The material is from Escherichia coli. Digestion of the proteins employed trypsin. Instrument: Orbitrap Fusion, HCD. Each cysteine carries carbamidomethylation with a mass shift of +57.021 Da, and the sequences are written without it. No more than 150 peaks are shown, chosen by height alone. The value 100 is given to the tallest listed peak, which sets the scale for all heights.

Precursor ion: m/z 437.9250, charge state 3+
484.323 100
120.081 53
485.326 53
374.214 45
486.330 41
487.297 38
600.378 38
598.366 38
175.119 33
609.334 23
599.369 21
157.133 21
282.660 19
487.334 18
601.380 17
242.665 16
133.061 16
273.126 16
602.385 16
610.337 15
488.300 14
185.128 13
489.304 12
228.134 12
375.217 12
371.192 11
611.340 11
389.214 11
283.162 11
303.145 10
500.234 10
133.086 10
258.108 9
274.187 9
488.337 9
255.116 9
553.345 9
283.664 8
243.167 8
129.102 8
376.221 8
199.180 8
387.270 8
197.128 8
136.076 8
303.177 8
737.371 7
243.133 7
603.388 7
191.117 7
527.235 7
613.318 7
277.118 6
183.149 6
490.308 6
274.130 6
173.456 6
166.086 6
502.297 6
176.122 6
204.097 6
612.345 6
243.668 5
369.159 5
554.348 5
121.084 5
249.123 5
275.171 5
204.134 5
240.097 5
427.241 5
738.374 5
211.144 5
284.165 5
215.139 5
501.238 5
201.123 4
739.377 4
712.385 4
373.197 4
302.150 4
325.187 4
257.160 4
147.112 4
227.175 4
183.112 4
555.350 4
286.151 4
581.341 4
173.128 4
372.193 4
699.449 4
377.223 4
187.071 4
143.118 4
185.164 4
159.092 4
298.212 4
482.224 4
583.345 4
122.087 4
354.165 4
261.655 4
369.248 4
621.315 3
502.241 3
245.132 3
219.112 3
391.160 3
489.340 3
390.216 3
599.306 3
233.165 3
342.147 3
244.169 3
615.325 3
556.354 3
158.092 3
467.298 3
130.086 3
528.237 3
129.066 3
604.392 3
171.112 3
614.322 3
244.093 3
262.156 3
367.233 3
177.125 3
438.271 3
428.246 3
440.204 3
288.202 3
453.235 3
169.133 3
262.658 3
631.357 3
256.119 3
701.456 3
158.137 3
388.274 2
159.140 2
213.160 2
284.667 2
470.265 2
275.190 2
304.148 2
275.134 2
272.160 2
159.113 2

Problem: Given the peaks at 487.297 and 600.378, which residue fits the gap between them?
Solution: The residue mass of leucine or isoleucine (L/I) is 113.084, which matches the gap of 113.081.

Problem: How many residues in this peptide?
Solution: The peptide has 11 residues.

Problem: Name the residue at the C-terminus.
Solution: R, that is, arginine.

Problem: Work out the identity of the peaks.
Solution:
374.214,y(3)
487.297,y(4)
600.378,y(5)
175.119,y(1)
601.380,y(5) M+1
488.300,y(4) M+1
375.217,y(3) M+1
371.192,b(3)
500.234,b(4)
303.177,y(2)
243.133,b(2)
613.318,b(5)
176.122,y(1) M+1
215.139,a(2)
501.238,b(4) M+1
712.385,b(6)
286.151,y(2)-NH3
372.193,b(3) M+1
699.449,y(6)
298.212,int. LLA
482.224,b(4)-H2O
354.165,b(3)-NH3
158.092,y(1)-NH3
614.322,b(5) M+1

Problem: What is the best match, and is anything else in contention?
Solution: LEQELVLLAQR
Assignment confidence: high
Other contenders: none in contention

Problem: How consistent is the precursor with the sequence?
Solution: -2.0 ppm, based on a calculated m/z of 437.9259.

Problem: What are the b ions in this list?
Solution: b2, b3, b4, b5 and b6.

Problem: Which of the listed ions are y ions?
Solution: y1, y2, y3, y4, y5 and y6.

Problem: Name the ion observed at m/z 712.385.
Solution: m/z 712.385 is labelled b(6), which refers to the first 6 residues (LEQELV), charge 1+.